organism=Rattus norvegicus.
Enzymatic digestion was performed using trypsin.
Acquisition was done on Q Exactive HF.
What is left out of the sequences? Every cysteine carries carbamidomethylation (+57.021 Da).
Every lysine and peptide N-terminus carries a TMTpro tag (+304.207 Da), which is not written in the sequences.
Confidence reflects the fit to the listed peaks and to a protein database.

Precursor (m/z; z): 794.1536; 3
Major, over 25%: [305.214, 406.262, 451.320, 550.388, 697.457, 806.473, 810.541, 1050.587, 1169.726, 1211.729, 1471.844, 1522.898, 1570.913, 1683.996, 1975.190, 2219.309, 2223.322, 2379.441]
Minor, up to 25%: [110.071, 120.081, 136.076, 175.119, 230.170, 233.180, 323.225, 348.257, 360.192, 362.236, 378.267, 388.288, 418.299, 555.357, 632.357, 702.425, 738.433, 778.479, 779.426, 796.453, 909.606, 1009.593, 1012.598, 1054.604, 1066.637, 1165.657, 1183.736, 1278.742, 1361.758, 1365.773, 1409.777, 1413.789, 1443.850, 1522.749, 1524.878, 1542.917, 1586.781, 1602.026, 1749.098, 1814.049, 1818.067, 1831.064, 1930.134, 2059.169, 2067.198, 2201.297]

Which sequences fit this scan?
TPEFKPYVIFVK
Assignment confidence: 99%
Close rivals: none found

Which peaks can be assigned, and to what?
y1 (451.320), y2 (550.388), y3 (697.457), y4 (810.541), y5 (909.606), y7 (1169.726), y8 (1602.026), y9 (1749.098), y11 (1975.190), b1 (406.262), b3 (632.357), b4 (779.426), b5 (1211.729), b7 (1471.844), b8 (1570.913), b9 (1683.996), b10 (1831.064), b11 (1930.134), b10-17 (1814.049), a1 (378.267), a5 (1183.736), a7 (1443.850), a8 (1542.917), internal PYV (360.192), internal PEFK (806.473), imm F (120.081), imm Y (136.076), whole tag (305.214)